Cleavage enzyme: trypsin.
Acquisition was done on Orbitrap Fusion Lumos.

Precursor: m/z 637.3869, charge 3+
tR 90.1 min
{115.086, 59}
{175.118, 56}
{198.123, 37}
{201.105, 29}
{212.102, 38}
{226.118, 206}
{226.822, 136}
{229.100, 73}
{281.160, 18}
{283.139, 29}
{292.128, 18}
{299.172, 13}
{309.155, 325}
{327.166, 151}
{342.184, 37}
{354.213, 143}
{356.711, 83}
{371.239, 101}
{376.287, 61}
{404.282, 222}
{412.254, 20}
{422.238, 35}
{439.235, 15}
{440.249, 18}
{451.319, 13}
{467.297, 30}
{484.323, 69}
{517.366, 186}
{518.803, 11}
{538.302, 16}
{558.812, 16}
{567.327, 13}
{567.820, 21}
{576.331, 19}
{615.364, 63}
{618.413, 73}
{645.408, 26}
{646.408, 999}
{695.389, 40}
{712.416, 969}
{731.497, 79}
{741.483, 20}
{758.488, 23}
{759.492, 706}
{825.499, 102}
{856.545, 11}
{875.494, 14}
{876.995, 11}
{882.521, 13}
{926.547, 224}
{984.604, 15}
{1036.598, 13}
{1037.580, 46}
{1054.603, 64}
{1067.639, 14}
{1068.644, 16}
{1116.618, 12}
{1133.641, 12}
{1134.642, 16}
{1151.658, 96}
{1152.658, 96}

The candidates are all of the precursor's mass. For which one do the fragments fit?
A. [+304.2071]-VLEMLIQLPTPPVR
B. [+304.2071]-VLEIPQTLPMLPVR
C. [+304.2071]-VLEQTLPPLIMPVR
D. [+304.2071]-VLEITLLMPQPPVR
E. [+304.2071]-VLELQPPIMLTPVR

B: [+304.2071]-VLEIPQTLPMLPVR. b and y ions matched to peaks: 5 for A, 17 for B, 7 for C, 8 for D and 10 for E.

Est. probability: 0.99
Annotated peaks:
175.118 y1
198.123 internal PQ-CO
201.105 internal PM-CO
226.118 internal PQ
229.100 internal PM
309.155 internal PQT-H2O
327.166 internal PQT
342.184 internal LPM
354.213 y3-NH3
356.711 y6²⁺
371.239 y3
376.287 a1
404.282 b1
439.235 internal PMLP
440.249 internal IPQT
467.297 y4-NH3
484.323 y4
517.366 b2
518.803 y9-H2O²⁺
538.302 internal PMLPV
567.327 y10-H2O²⁺
567.820 y10-NH3²⁺
576.331 y10²⁺
615.364 y5
618.413 a3
646.408 b3
695.389 y6-NH3
712.416 y6
731.497 a4
741.483 b4-H2O
759.492 b4
825.499 y7
856.545 b5
926.547 y8
984.604 b6
1036.598 y9-H2O
1037.580 y9-NH3
1054.603 y9
1067.639 b7-H2O
1068.644 b7-H2O+i
1133.641 y10-H2O
1134.642 y10-NH3
1151.658 y10
1152.658 y10+i